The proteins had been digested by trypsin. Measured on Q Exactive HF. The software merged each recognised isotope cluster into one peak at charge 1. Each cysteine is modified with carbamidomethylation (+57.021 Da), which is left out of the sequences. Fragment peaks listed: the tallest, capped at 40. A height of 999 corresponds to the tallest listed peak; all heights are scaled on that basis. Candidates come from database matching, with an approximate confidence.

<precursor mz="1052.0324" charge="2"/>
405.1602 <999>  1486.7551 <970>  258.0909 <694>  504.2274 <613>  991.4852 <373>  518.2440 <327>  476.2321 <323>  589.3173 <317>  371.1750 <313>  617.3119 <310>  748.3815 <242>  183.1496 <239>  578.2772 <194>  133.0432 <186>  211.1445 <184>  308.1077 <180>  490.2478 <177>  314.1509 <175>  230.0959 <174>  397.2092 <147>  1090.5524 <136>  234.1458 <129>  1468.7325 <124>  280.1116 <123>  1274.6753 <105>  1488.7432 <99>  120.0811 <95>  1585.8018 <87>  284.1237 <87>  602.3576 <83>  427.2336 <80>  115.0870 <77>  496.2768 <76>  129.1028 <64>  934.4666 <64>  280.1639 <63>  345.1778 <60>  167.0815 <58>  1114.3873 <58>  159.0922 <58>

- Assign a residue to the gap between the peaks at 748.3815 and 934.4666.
  gap=186.0851; residue=tryptophan (W); residue mass=186.0793

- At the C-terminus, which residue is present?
  Lysine (K).

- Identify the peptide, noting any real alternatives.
  IPCFVPDALVGWGITNESK, 99%

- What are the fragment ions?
  120.0811 [Imm-F] | 129.1028 [y(1)-H2O] | 133.0432 [Imm-C(cam)] | 159.0922 [Imm-W] | 183.1496 [a(2)] | 211.1445 [b(2)] | 230.0959 [int PC-CO] | 234.1458 [y(2)] | 258.0909 [int PC] | 280.1116 [int CF-CO] | 284.1237 [int PDA] | 308.1077 [int CF] | 345.1778 [y(3)-H2O] | 371.1750 [b(3)] | 397.2092 [int PDAL] | 405.1602 [int PCF] | 490.2478 [a(4)] | 496.2768 [int PDALV] | 504.2274 [int PCFV] | 518.2440 [b(4)] | 578.2772 [y(5)] | 589.3173 [a(5)] | 617.3119 [b(5)] | 748.3815 [y(7)] | 934.4666 [y(8)] | 991.4852 [y(9)] | 1090.5524 [y(10)] | 1274.6753 [y(12)] | 1468.7325 [y(14)-H2O] | 1486.7551 [y(14)]

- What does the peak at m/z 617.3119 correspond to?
  m/z 617.3119 is due to b(5), that is, the first 5 residues (IPCFV), charge 1+.